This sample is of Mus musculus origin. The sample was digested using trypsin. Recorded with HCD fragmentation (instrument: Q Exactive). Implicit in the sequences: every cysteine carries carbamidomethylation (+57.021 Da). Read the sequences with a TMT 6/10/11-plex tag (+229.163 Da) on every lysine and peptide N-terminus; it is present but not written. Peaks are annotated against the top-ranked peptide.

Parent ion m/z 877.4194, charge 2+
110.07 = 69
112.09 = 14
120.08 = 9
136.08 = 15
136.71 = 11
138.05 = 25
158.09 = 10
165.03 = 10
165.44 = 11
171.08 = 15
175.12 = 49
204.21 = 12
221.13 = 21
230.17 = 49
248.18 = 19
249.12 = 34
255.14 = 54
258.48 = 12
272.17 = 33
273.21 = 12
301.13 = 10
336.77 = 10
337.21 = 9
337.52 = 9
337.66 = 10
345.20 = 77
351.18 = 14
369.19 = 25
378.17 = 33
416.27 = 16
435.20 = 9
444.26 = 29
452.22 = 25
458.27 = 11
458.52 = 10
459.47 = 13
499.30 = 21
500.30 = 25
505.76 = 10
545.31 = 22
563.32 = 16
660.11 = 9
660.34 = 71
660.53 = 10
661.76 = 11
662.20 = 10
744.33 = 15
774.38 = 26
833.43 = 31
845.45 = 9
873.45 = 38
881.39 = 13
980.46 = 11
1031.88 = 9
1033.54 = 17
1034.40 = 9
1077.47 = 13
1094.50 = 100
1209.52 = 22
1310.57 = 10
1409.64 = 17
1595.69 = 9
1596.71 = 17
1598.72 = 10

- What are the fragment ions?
  175.12 is y1 +R, 452.22 is y3 +NY, 744.33 is y5 +YE, 881.39 is y6 +H, 980.46 is y7 +V, 1094.50 is y8 +N, 1209.52 is y9 +N[+0.9840], 1310.57 is y10 +T, 1409.64 is y11 +V, 345.20 is b1 +D, 444.26 is b2 +V, 545.31 is b3 +T, 660.34 is b4 +N[+0.9840], 774.38 is b5 +N, 873.45 is b6 +V, 505.76 is b7 2+ +H, 158.09 is y1-NH3, 435.20 is y3-NH3, 1077.47 is y8-NH3, 416.27 is a2, 845.45 is a6, 301.13 is internal HY, 351.18 is internal NVH, 110.07 is imm(H), 112.09 is imm(R-NH3), 136.08 is imm(Y), 230.17 is intact tag

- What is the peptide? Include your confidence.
  DVTN[+0.9840]NVHYENYR
Posterior probability: 99%

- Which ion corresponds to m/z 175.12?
  mz=175.12; ion=y1; description=the last residue (R), charge 1+

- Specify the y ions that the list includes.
  y1, y3, y5, y6, y7, y8, y9, y10 and y11.

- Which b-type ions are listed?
  b1, b2, b3, b4, b5, b6 and b7.

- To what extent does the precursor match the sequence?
  Theoretical m/z = 877.4208, thus error = -1.6 ppm.